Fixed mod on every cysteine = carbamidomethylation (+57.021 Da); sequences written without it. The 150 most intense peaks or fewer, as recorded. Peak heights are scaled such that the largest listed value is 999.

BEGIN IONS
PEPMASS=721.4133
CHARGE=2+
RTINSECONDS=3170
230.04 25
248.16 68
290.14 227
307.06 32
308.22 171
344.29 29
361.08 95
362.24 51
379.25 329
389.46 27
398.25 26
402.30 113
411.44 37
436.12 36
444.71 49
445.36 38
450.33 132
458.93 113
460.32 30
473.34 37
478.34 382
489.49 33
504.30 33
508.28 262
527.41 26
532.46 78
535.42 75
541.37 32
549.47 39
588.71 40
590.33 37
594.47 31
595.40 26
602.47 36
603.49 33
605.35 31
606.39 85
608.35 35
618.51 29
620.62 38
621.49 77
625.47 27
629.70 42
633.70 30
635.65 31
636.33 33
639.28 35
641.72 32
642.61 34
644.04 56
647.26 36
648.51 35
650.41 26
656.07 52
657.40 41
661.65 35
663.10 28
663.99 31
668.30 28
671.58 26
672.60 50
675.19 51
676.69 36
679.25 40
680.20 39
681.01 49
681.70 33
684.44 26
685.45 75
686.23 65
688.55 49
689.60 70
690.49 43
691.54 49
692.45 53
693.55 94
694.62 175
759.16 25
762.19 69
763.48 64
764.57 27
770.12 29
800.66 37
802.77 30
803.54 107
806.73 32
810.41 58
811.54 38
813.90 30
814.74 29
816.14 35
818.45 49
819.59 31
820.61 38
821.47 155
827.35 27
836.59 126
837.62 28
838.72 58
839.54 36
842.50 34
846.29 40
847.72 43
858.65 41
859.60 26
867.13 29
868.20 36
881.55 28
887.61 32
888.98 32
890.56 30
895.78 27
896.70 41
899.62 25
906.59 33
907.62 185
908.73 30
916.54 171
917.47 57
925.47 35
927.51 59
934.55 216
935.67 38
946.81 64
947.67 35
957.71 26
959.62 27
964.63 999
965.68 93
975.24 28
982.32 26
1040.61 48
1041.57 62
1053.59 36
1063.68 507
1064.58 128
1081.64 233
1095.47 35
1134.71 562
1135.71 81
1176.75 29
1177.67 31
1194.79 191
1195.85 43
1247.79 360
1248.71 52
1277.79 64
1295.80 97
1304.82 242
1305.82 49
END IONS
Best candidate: HGLAVGANTIFLTK
How sure: secure, 99%
Alternatives: n/a
Mods: none; Elemental formula: C66H108N18O18; Theoretical neutral mass: 1440.8089 Da; Precursor mass error: +2.2 ppm; Explained intensity: 58%; Order not shown by the fragments: N8-T9
Peak annotations: 248.16 [y2] | 290.14 [b3-18] | 308.22 [b3] | 344.29 [y3-17] | 379.25 [b4] | 450.33 [a5] | 460.32 [b5-18] | 478.34 [b5] | 508.28 [y4] | 535.42 [b6] | 606.39 [b7] | 621.49 [y5] | 803.54 [b9-18] | 821.47 [b9] | 836.59 [y7] | 837.62 [y7 13C] | 890.56 [y8-17] | 907.62 [y8] | 908.73 [y8 13C] | 916.54 [b10-18] | 934.55 [b10] | 935.67 [b10 13C] | 964.63 [y9] | 965.68 [y9 13C] | 1063.68 [y10] | 1081.64 [b11] | 1134.71 [y11] | 1135.71 [y11 13C] | 1176.75 [b12-18] | 1177.67 [b12-17] | 1194.79 [b12] | 1195.85 [b12 13C] | 1247.79 [y12] | 1248.71 [y12 13C] | 1277.79 [b13-18] | 1295.80 [b13] | 1304.82 [y13] | 1305.82 [y13 13C]

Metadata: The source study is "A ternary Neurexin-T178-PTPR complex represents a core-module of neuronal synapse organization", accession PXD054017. Species in the dataset: Mus musculus and Rattus norvegicus. Sample conditions: material: brain membrane fraction; treatment: affinity purification with anti-NRX1-3; method: Orbitrap Elite, CID top10. Proteolysis was carried out with trypsin. Note that fragmentation was by CID. Fragments were measured at unit resolution, so match them within 0.5 m/z.